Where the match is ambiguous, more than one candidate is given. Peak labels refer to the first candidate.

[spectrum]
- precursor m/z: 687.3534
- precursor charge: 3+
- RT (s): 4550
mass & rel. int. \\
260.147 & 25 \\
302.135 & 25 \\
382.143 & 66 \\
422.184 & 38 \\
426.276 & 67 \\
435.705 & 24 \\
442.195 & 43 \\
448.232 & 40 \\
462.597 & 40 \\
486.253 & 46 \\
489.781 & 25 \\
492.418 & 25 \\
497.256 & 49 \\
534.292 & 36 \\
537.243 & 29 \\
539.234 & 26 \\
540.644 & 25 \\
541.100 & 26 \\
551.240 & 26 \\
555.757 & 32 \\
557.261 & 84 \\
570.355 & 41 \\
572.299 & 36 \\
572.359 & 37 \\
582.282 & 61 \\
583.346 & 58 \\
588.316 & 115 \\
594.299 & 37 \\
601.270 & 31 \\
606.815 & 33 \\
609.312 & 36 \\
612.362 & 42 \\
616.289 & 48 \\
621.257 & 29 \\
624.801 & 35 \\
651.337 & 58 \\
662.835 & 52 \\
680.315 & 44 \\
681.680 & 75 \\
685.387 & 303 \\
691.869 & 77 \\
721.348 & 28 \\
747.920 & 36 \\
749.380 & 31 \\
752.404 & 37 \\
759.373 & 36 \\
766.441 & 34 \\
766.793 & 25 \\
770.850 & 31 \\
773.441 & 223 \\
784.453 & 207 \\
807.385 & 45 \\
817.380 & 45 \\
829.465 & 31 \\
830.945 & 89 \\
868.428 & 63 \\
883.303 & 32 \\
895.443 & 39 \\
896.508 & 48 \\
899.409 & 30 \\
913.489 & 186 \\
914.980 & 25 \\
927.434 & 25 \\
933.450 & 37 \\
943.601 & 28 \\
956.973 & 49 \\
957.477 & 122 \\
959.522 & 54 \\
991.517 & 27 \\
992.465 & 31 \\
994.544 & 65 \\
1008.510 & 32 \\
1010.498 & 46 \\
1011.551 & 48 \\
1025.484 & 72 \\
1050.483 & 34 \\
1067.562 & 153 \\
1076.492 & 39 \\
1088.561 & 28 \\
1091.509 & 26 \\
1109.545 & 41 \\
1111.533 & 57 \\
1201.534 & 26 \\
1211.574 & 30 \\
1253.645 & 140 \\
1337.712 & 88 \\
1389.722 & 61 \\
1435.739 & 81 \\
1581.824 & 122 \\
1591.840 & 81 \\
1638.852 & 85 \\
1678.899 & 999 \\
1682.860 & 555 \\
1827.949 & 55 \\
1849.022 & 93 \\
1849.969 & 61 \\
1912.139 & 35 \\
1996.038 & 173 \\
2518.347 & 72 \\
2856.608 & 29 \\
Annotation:
ion	m/z
y_16	1678.899
y_6	685.387
y_7	784.453
y_8	913.489
y_10	1067.562
y_12	1253.645
b_18 2+	957.477
y_15	1581.824
y_16-H2O 2+	830.945
p-NH3 3+	681.680
b_3	382.143
y_18 2+	956.973
y_5	570.355
y_14 2+	747.920
y_10 2+	534.292
y_17 3+	609.312
y_7-H2O	766.441
b_10	1050.483
Putative IDs:
- FSM(ox)PSLKGEGPEVDVNLPK	0.99
Calculated monoisotopic mass: 2059.0296 Da
Intensity explained: 38%
Protein match: Neuroblast differentiation-associated protein AHNAK (AHNAK, Q09666)
Location: 1134-1152
Species: Homo sapiens
Observed mass: 2059.038 Da

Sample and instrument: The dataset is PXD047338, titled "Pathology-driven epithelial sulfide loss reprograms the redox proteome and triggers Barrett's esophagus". Species: Homo sapiens. Recorded for this sample: material: esophageal biopsy. The digest was prepared with trypsin. MS instrument: timsTOF Pro 2.